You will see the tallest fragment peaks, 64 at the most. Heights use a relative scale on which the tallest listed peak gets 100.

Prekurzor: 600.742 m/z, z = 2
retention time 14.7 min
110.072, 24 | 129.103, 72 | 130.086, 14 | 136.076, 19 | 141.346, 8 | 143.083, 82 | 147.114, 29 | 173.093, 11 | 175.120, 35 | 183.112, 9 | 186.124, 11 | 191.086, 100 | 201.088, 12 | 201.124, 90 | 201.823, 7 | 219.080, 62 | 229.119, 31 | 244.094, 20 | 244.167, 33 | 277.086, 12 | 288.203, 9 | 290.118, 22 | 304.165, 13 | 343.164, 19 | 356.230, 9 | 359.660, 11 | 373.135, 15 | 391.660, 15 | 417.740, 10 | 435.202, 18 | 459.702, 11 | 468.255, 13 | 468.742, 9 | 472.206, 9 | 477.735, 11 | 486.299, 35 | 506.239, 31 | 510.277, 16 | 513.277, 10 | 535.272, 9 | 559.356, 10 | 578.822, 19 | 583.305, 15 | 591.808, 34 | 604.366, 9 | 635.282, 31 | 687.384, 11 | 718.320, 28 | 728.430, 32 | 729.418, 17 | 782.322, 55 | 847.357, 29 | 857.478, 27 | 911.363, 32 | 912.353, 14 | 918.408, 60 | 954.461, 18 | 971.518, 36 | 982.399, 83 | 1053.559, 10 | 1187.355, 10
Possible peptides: {"SMAEM[Oxidation]EAMER": 0.99}
Formula: C45H77N13O19S3; Theoretical neutral mass: 1199.4621 Da; Cleavages seen: 8 of 9; From protein: Two-component system response regulator (C3Y92_07975, A0A4P6HJ97); Precursor neutral mass: 1199.469 Da; Residues whose order the peaks leave open: S1-M2
Peak identities: {"a2": 191.086, "y8": 982.399, "b2": 219.080, "y6": 782.322, "y1": 175.120, "y7": 911.363, "y4": 506.239, "y5": 635.282, "y6-CH4SO": 718.320, "b3": 290.118, "y3": 435.202, "y6++": 391.660, "y2": 304.165}

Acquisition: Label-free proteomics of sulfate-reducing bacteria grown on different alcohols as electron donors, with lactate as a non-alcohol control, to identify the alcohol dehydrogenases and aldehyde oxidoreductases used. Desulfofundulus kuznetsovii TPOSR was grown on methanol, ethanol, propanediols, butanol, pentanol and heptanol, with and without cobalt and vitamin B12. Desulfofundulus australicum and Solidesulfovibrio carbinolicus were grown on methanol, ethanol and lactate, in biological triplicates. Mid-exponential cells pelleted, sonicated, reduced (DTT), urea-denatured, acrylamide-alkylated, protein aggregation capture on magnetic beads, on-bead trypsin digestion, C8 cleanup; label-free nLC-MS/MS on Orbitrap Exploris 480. Conditions of this sample: material: cells; genotype: wild type; treatment: electron donor: methanol; dose: 20 mM; medium: sulfate basal medium with cobalt and vitamin B12; time: mid-exponential phase. The protease used was trypsin. Instrument: Orbitrap Exploris 480; fragmentation: HCD.